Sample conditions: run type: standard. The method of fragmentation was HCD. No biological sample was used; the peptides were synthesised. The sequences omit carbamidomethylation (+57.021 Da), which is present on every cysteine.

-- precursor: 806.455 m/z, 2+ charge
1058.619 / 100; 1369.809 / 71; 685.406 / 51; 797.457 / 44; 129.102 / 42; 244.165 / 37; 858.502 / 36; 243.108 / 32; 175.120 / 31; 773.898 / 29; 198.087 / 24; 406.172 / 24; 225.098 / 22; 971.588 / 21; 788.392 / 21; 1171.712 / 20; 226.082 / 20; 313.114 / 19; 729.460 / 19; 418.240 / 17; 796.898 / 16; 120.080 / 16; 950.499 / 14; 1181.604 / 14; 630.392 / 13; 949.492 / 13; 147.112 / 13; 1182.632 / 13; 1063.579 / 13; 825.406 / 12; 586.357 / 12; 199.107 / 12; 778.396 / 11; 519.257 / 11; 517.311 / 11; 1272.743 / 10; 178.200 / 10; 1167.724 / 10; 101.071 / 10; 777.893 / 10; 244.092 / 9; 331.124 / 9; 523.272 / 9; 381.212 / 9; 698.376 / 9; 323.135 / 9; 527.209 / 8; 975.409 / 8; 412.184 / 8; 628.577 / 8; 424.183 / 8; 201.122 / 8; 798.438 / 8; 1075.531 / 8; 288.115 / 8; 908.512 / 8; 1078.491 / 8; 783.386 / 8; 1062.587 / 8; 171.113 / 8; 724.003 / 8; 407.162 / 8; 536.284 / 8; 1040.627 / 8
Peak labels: 1058.619: y9 | 1369.809: y12 | 685.406: y12++ | 797.457: prec-H2O++ | 858.502: y7 | 243.108: b2 | 175.120: y1 | 225.098: b2-H2O | 971.588: y8 | 1171.712: y10 | 226.082: b2-NH3 | 729.460: y6 | 418.240: y3 | 630.392: y5 | 586.357: y10++ | 199.107: int. PT | 517.311: y4 | 1272.743: y11 | 101.071: a1 | 323.135: b3-NH3 | 424.183: b4-NH3 | 201.122: int. IS | 171.113: int. PT-CO | 536.284: b5-H2O
Peptide candidates:
* QNPTISLEVLVKDR | 99%
Modified residues: none
Formula: C70H122N20O23
Bonds covered: 11 of 13
Order not fixed by the main ion series: Q1-N2, K12-D13